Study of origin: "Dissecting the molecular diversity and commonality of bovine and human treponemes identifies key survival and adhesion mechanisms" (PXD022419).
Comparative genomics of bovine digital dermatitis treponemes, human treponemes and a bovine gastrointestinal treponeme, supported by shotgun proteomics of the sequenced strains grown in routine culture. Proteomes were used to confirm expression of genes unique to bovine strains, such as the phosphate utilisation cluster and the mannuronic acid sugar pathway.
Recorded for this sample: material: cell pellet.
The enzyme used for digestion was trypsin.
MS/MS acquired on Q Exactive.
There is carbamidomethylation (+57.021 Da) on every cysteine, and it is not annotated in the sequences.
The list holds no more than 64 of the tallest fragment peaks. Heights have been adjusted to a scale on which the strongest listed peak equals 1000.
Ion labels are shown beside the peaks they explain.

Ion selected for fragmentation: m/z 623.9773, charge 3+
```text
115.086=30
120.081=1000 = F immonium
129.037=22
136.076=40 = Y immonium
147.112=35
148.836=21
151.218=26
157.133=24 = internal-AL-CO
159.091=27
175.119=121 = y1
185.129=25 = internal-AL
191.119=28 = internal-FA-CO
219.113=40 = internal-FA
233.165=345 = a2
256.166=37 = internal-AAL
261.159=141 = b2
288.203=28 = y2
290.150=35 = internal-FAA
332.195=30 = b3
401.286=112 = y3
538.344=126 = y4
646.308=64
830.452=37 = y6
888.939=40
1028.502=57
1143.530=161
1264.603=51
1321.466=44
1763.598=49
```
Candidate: LFAALFDDM(+15.99)EYHILR
Confidence: very high, 99%
Close rivals: n/a
Molecular formula: C87H128N20O24S
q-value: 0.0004
Source protein: Polyribonucleotide nucleotidyltransferase (pnp, A0AA87NT67)
Position in protein: 291-305
Residues the ladder does not order: L1-F2, A4-M9, E10-Y11